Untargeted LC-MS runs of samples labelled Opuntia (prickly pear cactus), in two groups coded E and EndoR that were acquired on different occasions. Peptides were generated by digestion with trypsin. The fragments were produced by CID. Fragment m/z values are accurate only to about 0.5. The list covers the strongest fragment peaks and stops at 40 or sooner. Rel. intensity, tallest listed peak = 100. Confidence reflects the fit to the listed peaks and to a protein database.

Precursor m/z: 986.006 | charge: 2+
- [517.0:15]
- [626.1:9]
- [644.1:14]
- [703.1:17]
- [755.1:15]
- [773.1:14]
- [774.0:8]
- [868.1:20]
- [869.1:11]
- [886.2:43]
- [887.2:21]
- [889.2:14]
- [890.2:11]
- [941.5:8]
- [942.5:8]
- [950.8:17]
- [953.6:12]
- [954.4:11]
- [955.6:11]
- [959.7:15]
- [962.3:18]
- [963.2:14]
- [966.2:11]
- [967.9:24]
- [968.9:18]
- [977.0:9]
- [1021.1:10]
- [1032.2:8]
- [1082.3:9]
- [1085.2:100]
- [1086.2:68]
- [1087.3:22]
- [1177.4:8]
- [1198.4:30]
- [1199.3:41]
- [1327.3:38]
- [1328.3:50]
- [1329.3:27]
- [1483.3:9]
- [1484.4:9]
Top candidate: LMGADGVELPVWWGIAEK
Estimated probability: 90%
Modifications: none
Theoretical neutral mass: 1969.9972 Da
Explained intensity: 56%
Cleavages seen: 6 of 17
Measured neutral mass: 1969.997 Da
Peak identities: 1085.2: y9 | 1086.2: y9 iso1 | 886.2: b9 | 1327.3: y11 | 1198.4: y10 | 887.2: b9 iso1 | 868.1: b9-18 | 703.1: y6 | 517.0: y5 | 755.1: b8-18 | 889.2: y7 | 644.1: b7 | 773.1: b8 | 869.1: b9-18 iso1 | 626.1: b7-18 | 977.0: precursor-18(2+) | 1082.3: b11 | 774.0: b8 iso1